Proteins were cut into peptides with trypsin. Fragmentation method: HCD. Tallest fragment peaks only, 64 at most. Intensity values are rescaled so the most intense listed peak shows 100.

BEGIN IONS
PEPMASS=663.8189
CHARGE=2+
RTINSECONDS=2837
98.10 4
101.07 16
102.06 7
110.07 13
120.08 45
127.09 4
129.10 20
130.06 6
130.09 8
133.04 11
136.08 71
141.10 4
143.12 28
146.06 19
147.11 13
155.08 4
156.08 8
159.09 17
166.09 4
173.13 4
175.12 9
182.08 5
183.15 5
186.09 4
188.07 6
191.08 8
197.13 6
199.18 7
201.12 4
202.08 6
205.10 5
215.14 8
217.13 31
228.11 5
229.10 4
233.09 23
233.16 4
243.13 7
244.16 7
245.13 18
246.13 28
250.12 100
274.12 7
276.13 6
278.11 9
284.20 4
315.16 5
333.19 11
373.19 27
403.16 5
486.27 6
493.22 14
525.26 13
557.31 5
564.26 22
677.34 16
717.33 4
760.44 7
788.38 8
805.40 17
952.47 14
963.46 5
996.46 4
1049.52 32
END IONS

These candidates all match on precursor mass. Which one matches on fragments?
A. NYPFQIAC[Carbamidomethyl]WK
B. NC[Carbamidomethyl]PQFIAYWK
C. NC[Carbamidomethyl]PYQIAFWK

Best fit: A
b and y ions that find a matching peak: 10 for A, 2 for B and 2 for C.

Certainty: 0.99
Annotated peaks:
101.07 → imm Q
120.08 → imm F
129.10 → y1-H2O
130.09 → y1-NH3
133.04 → imm C(cam)
136.08 → imm Y
147.11 → y1
159.09 → imm W
217.13 → PF-CO internal
245.13 → PF internal
250.12 → a2
276.13 → FQ internal
278.11 → b2
333.19 → y2
373.19 → PFQ internal
486.27 → PFQI internal
493.22 → y3
525.26 → y8(2+)
557.31 → PFQIA internal
564.26 → y4
677.34 → y5
717.33 → PFQIAC[Carbamidomethyl] internal
788.38 → y6-NH3
805.40 → y6
952.47 → y7
1049.52 → y8